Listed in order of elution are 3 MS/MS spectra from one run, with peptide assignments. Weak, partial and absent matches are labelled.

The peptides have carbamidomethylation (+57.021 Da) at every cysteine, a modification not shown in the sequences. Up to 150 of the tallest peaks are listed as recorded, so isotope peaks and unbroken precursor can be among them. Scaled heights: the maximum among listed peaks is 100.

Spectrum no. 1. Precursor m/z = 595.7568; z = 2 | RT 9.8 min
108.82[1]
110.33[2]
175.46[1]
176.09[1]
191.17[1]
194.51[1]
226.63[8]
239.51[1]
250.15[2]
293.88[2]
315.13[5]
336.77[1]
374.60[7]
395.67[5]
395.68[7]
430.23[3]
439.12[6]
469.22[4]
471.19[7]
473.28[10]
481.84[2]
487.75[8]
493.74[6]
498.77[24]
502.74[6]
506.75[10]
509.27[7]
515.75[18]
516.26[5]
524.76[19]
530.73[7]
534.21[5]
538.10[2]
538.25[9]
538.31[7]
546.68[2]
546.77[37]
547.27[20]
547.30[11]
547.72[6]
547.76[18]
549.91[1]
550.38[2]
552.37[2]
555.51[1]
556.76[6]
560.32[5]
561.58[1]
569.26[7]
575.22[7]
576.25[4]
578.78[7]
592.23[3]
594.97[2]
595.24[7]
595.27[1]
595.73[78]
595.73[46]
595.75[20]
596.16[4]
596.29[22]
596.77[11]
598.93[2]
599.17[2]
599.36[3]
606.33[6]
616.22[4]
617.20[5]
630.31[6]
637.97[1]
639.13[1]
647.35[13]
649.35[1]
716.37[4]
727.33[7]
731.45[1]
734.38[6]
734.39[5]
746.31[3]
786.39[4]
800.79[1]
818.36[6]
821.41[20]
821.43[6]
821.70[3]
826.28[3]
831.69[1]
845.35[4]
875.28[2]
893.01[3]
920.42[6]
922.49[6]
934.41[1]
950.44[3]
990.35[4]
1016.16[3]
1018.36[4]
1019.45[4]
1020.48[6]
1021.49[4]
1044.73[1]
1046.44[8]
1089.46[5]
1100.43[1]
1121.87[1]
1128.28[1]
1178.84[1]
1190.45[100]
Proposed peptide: TS[+79.9663]TSSSSVQAR (prob. 0.70) / T[+79.9663]STSSSSVQAR (prob. 0.15) / TST[+79.9663]SSSSVQAR (prob. 0.15)
These differ only in where the modification sits.
Source protein: Apoptotic chromatin condensation inducer in the nucleus (ACIN1, Q9UKV3)
Taxon: Homo sapiens
Peak labels, assuming the first: b4-H2O = 439.12; y4 = 473.28; precursor-H3PO4 2+ = 546.77; precursor-H3PO4 2+ M+1 = 547.27; y5 = 560.32; precursor 2+ = 595.75; y6-NH3 = 630.31; y6 = 647.35; y7-H2O = 716.37; y7 = 734.38; y8 = 821.41; y10 = 1089.46

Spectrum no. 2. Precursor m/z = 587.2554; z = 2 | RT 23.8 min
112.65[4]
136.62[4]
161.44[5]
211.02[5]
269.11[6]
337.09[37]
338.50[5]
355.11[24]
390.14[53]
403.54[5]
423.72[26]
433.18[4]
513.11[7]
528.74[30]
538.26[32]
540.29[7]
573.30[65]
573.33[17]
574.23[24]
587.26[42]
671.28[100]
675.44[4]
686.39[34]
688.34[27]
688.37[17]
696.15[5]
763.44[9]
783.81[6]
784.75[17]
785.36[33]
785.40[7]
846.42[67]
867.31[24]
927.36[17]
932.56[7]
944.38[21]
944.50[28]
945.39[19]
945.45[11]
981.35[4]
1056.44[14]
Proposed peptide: TQCIPYS[+79.9663]PK (prob. 0.98)
Formula: C48H77N12O18PS
Matched intensity: 54%
Source protein: TATA box-binding protein-associated factor RNA polymerase I subunit D (TAF1D, Q9H5J8)
Taxon: Homo sapiens
Peak labels: b3 = 390.14; precursor-H3PO4 2+ = 538.26; y5-H3PO4 = 573.30; y4 = 574.23; precursor 2+ = 587.26; y5 = 671.28; y6-H3PO4 = 686.39; y7-H3PO4 = 846.42; y7-NH3 = 927.36; y7 = 944.38; y7 M+1 = 945.39

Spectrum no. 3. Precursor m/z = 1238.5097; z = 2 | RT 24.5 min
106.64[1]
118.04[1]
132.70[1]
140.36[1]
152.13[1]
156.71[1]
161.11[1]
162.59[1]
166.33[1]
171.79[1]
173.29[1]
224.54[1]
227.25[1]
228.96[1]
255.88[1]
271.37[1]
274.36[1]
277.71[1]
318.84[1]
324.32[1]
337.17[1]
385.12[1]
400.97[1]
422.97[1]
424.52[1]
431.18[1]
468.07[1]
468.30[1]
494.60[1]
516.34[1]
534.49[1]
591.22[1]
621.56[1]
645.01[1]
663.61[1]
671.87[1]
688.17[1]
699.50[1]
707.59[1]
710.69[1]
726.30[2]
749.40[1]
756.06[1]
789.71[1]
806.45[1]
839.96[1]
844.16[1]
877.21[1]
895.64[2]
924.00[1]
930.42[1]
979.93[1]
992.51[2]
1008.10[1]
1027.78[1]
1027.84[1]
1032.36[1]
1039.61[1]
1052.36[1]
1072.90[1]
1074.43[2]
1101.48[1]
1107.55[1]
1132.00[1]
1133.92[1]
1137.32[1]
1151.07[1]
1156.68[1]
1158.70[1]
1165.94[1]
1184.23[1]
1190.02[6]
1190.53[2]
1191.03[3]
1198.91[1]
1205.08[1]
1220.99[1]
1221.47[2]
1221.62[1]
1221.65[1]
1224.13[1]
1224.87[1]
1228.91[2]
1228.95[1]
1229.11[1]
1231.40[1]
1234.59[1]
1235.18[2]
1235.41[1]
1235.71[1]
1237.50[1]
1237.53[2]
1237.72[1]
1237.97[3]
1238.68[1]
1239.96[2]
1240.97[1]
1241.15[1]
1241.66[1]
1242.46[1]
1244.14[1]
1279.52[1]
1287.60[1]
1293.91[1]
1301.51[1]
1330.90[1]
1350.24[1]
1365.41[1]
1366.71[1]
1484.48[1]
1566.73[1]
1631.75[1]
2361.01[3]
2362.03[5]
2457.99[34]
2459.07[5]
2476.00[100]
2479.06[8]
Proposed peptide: QEEIDES[+79.9663]DDDLDDKPS[+79.9663]PIKK (prob. 0.60)
Peak labels: b6-H2O = 726.30; y6 = 749.40; y8 = 992.51; y9 = 1107.55; y19-NH3 2+ = 1165.94; b12 = 1484.48; precursor = 2476.00

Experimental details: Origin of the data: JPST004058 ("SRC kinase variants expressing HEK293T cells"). Species: Homo sapiens. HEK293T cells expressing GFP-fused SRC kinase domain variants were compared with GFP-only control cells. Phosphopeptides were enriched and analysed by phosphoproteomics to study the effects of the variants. Sample details: strain: HEK293T; material: cell lysate; extract: TiO2 phosphopeptide enrichment. Digestion was done with trypsin.